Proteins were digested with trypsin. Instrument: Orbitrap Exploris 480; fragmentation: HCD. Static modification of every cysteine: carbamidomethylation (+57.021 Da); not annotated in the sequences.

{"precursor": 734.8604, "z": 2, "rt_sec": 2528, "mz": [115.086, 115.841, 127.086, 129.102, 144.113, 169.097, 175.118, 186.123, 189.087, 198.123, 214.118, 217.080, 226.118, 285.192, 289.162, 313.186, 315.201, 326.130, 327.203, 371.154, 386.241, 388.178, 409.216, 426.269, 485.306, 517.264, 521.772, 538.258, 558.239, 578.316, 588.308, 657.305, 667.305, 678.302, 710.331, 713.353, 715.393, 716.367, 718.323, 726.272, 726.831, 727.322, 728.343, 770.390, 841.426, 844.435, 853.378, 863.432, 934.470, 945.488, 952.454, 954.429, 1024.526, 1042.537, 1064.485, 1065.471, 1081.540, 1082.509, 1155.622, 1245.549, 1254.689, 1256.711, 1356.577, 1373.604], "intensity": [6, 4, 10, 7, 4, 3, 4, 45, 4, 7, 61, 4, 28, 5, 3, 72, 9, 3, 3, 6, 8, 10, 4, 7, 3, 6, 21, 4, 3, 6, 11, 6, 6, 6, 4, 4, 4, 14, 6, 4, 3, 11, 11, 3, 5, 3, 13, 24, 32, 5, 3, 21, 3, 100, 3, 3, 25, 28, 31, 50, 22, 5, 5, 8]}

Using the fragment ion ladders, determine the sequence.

Precursor m/z 734.8604, charge 2+, neutral mass 1467.706 Da.

Here is the y series, read from the C-terminus and starting from water plus a proton (19.018):
y1 175.118: +156.100 = R
y2 289.162: +114.044 = N
y4 517.264: +228.102 = a gap that fits D + L/I, or E + V, or M + P, or N + N (order open)
y5 588.308: +71.044 = A
y6 716.367: +128.059 = Q
y7 863.432: +147.065 = F
y8 934.470: +71.038 = A
y9 1081.540: +147.070 = F
Last y ion to MH+: 387.17 = an unassigned stretch

b series, read from the N-terminus, starting from a proton (1.007):
b2 217.080: +216.073 = a gap that fits D + T, or E + S (order open)
b3 388.178: +171.098 = K(+43.01)
b(n) 952.454: +564.276 = an unassigned stretch

From these steps alone: [gap 216.073]K[+43.0058]FAFQA[gap 228.102]NR.

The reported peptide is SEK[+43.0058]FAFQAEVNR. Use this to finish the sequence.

The gap of 216.073 is SE, calculated 216.075.
The gap of 228.102 is EV, calculated 228.111.
Its calculated mass is 1467.711 Da, and the precursor gives 1467.706.

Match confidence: 90%
Peaks accounted for:
| m/z | ion |
|---|---|
| 934.470 | y_8 |
| 1081.540 | y_9 |
| 863.432 | y_7 |
| 716.367 | y_6 |
| 588.308 | y_5 |
| 388.178 | b_3 |
| 517.264 | y_4 |
| 371.154 | b_3-NH3 |
| 175.118 | y_1 |
| 189.087 | a_2 |
| 217.080 | b_2 |
| 952.454 | b_8 |
| 289.162 | y_2 |